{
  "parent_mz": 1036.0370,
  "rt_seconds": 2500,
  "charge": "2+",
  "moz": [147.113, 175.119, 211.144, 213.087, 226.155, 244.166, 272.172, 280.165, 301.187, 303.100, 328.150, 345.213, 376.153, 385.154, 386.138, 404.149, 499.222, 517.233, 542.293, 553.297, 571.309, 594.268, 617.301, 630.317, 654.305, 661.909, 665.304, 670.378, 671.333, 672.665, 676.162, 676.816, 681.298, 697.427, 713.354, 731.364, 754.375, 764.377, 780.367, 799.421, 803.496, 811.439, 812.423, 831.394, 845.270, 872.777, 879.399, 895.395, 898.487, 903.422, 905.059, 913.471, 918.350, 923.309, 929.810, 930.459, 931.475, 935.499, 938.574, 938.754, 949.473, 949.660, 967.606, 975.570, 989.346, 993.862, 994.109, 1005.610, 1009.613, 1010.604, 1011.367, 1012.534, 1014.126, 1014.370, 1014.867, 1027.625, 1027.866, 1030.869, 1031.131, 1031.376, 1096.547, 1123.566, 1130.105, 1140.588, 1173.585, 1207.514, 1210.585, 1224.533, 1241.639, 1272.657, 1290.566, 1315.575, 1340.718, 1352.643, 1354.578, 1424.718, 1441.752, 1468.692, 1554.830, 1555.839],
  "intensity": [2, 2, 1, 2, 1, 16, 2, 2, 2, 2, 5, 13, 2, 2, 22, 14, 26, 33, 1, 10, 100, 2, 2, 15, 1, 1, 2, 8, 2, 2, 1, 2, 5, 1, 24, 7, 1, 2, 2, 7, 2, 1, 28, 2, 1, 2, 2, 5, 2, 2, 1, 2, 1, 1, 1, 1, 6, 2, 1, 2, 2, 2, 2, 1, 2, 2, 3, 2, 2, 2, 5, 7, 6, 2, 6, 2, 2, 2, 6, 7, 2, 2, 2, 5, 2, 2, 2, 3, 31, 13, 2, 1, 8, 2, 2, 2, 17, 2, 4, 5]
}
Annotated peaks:
147.113 y1
244.166 y2
345.213 y3
571.309 y5
670.378 y6
799.421 y7
898.487 y8
1012.534 y9
1140.588 y10
1241.639 y11
1340.718 y12
1441.752 y13
1554.830 y14
630.317 b5
731.364 b6
1173.585 b10
1272.657 b11
226.155 y2-18
553.297 y5-18
1123.566 y10-17
1424.718 y13-17
713.354 b6-18
812.423 b7-18
913.471 b8-18
328.150 internal PET
1555.839 y14 iso1
Rank 1: (+43.01)-MQTLLTVTQNVEVPETPK - probable, 90%
Mods: carbamylation on the N-terminus
Molecular formula: C89H151N23O31S
Theoretical neutral mass: 2070.0667 Da
Intensity explained: 57%
Protein match: Melanoma-associated antigen D2 (MAGED2, Q9UNF1)
Taxon: Homo sapiens
Measured neutral mass: 2070.059 Da
Residues whose order the peaks leave open: M1-L4, P14-E15

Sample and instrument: The biological material was derived from Homo sapiens. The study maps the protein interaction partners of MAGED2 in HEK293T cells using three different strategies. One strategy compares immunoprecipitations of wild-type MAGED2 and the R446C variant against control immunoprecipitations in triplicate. Experimental condition: strain: HEK293T; material: cells; treatment: MAGED2 wild type bait; genotype: MAGED2 wild type. Fragmentation type: HCD.